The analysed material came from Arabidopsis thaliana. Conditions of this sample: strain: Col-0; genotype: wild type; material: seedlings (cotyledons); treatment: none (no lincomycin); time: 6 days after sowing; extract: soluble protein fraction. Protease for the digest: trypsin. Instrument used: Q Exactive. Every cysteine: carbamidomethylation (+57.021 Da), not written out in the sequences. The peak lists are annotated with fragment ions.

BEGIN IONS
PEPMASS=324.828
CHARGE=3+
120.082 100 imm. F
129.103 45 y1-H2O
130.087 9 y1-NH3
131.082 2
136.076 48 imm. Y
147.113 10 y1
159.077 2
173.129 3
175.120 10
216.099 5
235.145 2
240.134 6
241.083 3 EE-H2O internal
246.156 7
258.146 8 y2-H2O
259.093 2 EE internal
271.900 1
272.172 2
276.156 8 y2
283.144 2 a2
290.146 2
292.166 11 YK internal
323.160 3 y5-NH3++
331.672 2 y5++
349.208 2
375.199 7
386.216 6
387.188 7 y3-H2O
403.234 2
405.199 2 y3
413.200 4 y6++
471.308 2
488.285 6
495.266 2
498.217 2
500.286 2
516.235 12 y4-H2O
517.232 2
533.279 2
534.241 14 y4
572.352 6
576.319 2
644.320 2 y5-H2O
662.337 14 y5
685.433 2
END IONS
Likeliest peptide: FYKEEEK
ID confidence: very high
Molecular formula: C45H65N9O15
Cleavages seen: 6 of 6
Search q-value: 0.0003
Measured neutral mass: 971.462 Da